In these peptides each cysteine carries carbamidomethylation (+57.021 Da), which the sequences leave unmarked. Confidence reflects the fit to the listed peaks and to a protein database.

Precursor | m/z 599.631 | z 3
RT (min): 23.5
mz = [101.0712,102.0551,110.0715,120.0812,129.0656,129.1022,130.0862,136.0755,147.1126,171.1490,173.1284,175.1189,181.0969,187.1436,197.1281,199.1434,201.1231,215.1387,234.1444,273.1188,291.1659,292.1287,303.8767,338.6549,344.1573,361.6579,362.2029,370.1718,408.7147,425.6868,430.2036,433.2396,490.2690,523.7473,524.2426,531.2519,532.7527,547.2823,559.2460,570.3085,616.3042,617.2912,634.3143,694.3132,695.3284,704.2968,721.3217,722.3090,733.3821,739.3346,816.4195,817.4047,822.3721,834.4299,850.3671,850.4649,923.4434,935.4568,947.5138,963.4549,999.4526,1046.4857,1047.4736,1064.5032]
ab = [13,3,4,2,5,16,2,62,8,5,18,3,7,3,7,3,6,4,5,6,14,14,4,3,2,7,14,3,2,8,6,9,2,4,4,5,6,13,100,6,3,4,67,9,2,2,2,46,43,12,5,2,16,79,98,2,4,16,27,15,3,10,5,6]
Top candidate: RDTGEYQITVSNAAGSK
Match confidence: 0.99
Molecular formula: C74H121N23O29
Share of listed intensity explained: 93%
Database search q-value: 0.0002
Protein match: Titin (TTN, Q8WZ42)
Neutral mass: 1795.871 Da
Fragment assignments:
101.0712,imm(Q)
102.0551,imm(E)
129.0656,int(AG)
129.1022,y(1)-H2O
130.0862,y(1)-NH3
136.0755,imm(Y)
147.1126,y(1)
173.1284,int(TV-CO)
187.1436,int(IT-CO)
197.1281,int(IT-H2O)
201.1231,int(TV)
215.1387,int(IT)
234.1444,y(2)
273.1188,int(SNA)
291.1659,y(3)
292.1287,int(YQ)
344.1573,int(SNAA)
361.6579,b(6) 2+
362.2029,y(4)
408.7147,y(9)-H2O 2+
425.6868,b(7) 2+
430.2036,b(4)
433.2396,y(5)
523.7473,b(9)-H2O 2+
524.2426,b(9)-NH3 2+
531.2519,a(5)
532.7527,b(9) 2+
547.2823,y(6)
559.2460,b(5)
616.3042,y(7)-H2O
617.2912,y(7)-NH3
634.3143,y(7)
694.3132,a(6)
704.2968,b(6)-H2O
722.3090,b(6)
733.3821,y(8)
816.4195,y(9)-H2O
817.4047,y(9)-NH3
822.3721,a(7)
834.4299,y(9)
850.3671,b(7)
935.4568,a(8)
947.5138,y(10)
963.4549,b(8)
1046.4857,b(9)-H2O
1047.4736,b(9)-NH3
1064.5032,b(9)

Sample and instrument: The sample was obtained from Homo sapiens. Sample conditions: material: right atrium biopsy; clinical group: mitral valve regurgitation; fraction: 1. The protease used was trypsin. MS2 spectra: HCD, acquired on Q Exactive.